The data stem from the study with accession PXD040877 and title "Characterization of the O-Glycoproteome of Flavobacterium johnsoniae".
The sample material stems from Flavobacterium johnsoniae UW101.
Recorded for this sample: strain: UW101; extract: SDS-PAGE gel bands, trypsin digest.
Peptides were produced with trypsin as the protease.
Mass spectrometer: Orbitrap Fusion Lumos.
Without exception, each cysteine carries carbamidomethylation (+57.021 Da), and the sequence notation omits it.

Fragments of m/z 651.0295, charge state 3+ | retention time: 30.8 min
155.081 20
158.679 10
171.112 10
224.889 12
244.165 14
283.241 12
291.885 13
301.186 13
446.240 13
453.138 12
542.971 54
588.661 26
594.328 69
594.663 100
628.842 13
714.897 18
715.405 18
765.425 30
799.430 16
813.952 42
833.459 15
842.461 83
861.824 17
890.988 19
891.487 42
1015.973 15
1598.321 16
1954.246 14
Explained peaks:
m/z 244.165: y2
m/z 301.186: y3
m/z 714.897: y14++
m/z 765.425: y15++
m/z 813.952: y16++
m/z 842.461: y17++
m/z 890.988: y18++
m/z 594.328: y18+++
m/z 171.112: b2
m/z 833.459: y17-H2O++
m/z 594.663: y18+++ 13C
m/z 715.405: y14++ 13C
Putative IDs:
* GIPGPTGTIRGEMGVVKGPK (highly likely)
Chemical formula: C85H147N25O25S | Calculated monoisotopic mass: 1950.0721 Da | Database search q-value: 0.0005 | Protein's organism: Flavobacterium johnsoniae | Order not fixed by the main ion series: G1-I2, G7-K17, P19-K20